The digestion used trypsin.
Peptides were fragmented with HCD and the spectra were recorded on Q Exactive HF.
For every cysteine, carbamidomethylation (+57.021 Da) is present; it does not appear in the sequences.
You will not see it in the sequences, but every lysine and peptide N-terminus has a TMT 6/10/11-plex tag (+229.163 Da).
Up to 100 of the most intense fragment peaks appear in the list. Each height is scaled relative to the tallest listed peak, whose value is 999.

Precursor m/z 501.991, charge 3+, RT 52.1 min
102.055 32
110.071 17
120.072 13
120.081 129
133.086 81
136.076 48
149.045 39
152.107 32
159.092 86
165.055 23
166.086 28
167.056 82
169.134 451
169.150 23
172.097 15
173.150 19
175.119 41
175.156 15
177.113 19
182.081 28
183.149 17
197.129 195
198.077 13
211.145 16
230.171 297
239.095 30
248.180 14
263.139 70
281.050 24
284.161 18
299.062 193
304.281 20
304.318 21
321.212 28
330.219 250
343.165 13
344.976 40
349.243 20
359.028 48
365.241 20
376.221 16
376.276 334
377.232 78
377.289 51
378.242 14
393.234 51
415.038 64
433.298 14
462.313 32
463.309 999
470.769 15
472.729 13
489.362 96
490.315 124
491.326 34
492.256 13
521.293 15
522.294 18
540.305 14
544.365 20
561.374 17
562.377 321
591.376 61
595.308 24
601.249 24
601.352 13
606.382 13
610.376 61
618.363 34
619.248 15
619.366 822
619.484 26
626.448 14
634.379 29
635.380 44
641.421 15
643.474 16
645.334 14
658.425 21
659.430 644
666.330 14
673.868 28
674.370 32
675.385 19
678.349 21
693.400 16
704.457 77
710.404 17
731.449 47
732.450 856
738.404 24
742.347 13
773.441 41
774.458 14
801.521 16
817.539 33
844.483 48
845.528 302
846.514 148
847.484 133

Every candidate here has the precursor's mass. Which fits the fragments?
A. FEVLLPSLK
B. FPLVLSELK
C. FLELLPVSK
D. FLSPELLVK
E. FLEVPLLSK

Best fit: C
Matched fragment ions of the b and y series: 3 for A, 3 for B, 8 for C, 3 for D and 5 for E.

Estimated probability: 0.99
Annotated peaks: 376.276 is y(1) | 463.309 is y(2) | 562.377 is y(3) | 659.430 is y(4) | 330.219 is y(4)(2+) | 619.366 is b(3) | 732.450 is b(4) | 845.528 is b(5) | 544.365 is y(3)-H2O | 641.421 is y(4)-H2O | 321.212 is y(4)-H2O(2+) | 601.352 is b(3)-H2O | 349.243 is a(1) | 591.376 is a(3) | 704.457 is a(4) | 817.539 is a(5) | 169.134 is PV-CO internal | 183.149 is LP-CO internal | 197.129 is PV internal | 211.145 is LP internal | 284.161 is PVS internal | 102.055 is imm. E | 120.081 is imm. F | 230.171 is whole tag